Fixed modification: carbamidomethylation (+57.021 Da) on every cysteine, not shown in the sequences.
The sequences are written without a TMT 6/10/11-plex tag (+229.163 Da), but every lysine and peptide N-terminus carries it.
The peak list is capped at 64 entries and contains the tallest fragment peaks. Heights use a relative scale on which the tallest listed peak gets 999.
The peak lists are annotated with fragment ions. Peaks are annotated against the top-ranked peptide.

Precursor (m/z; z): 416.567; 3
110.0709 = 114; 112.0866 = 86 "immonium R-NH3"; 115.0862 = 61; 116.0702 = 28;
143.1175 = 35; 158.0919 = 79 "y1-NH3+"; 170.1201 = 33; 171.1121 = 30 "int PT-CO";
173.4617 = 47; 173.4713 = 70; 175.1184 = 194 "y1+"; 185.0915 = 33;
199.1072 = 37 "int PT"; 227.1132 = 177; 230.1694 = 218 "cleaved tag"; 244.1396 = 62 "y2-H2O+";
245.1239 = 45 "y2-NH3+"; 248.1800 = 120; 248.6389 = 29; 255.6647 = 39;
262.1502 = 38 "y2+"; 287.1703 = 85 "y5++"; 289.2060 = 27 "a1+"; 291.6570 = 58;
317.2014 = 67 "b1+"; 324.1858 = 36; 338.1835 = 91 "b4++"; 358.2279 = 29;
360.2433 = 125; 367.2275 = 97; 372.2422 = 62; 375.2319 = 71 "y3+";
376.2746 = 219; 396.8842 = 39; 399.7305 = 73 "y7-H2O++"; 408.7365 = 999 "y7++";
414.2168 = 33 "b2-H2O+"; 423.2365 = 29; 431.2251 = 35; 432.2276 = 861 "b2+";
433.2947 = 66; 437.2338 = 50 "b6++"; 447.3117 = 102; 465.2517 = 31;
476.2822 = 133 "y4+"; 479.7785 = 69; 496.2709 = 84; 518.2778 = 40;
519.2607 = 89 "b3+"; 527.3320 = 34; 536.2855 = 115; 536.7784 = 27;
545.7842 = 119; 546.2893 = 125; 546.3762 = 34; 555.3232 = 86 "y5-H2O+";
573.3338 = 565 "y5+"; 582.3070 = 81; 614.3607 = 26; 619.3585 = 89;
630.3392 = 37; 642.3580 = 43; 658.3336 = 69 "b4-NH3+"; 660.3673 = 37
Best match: SDSRPTLSR, very strong, 99%
Modified residues: only the fixed ones
Monoisotopic mass: 1246.6833 Da
Intensity explained: 60%
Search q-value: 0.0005
Source protein: Uncharacterized protein (CTHT_0061420, G0SFB1)
Species: Chaetomium thermophilum
Residues whose order the peaks leave open: none

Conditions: organism=Thermochaetoides thermophila. The sample: strain: CGMCC 3.17990; material: mycelium; medium: CCM medium; time: 3 days growth; temperature: 30, 50 and 55 °C mixed in one TMT set; fraction: 5. The proteins underwent trypsin digestion. Instrument: Q Exactive Plus, HCD.